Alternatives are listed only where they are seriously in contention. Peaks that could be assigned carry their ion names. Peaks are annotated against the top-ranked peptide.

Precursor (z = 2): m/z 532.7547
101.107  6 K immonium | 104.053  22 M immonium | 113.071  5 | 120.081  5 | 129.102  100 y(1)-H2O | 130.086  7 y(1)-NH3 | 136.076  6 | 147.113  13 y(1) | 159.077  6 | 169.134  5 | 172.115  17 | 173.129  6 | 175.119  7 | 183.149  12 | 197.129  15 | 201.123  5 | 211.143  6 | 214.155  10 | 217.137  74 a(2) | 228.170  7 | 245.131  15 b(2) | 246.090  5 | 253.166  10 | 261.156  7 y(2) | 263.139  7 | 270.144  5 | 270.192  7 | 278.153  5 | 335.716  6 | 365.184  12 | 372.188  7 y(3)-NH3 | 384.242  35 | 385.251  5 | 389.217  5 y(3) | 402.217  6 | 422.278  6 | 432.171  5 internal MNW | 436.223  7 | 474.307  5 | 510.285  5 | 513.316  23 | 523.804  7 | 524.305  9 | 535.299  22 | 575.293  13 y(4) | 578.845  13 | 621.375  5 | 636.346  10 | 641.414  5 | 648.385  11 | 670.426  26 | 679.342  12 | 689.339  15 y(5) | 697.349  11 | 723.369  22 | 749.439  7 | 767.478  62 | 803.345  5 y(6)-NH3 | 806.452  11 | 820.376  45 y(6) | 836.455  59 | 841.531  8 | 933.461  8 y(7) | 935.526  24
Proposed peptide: MIMNWQNK, 99%
PTMs: none; Monoisotopic mass: 1063.4943 Da; Mass error: +0.5 ppm; Explained intensity: 37%; Cleavages seen: 7 of 7; Source protein: Aminotransferase (Amuc_1771, B2UMN3); Location: 1-8; Precursor neutral mass: 1063.495 Da

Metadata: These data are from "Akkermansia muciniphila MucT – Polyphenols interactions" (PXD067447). organism=Akkermansia muciniphila ATCC BAA-835. Recorded for this sample: strain: MucT (ATCC BAA-835); material: cells; medium: basal medium; treatment: vehicle control; time: 21 h. The protease used was trypsin. Spectra were acquired by HCD fragmentation; the instrument was Orbitrap Exploris 480.